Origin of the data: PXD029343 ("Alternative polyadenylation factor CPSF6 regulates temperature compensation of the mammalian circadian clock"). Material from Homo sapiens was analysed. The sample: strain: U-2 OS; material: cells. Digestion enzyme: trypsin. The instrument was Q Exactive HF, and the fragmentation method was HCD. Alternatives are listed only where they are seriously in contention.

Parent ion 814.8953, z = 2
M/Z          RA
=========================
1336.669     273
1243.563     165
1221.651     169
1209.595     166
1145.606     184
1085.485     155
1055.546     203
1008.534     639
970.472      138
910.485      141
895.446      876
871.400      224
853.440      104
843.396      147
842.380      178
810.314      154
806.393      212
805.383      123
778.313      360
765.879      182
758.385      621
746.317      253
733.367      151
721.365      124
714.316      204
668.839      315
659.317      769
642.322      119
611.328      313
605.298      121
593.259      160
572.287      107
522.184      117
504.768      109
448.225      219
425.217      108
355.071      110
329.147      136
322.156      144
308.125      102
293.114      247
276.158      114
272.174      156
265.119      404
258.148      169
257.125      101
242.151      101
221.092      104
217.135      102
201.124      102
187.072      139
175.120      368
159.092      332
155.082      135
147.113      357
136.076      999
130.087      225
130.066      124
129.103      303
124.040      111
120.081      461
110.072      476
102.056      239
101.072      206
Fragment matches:
- y1 +K, 147.113
- y6, 721.365
- y10, 1221.651
- y10++, 611.328
- y11 +D, 1336.669
- y11++, 668.839
- y12++ +E, 733.367
- b2 +YE, 293.114
- y1-H2O, 129.103
- y1-NH3, 130.087
- a2, 265.119
- precursor-NH3++, 806.393
- imm(E), 102.056
- imm(Y), 136.076
- imm(W), 159.092
Best candidate: YEDDKKEWAGM[Oxidation]LK - 90%
Elemental formula: C72H109N17O24S | Calculated monoisotopic mass: 1627.7552 Da | Explained intensity: 31% | Observed mass: 1627.776 Da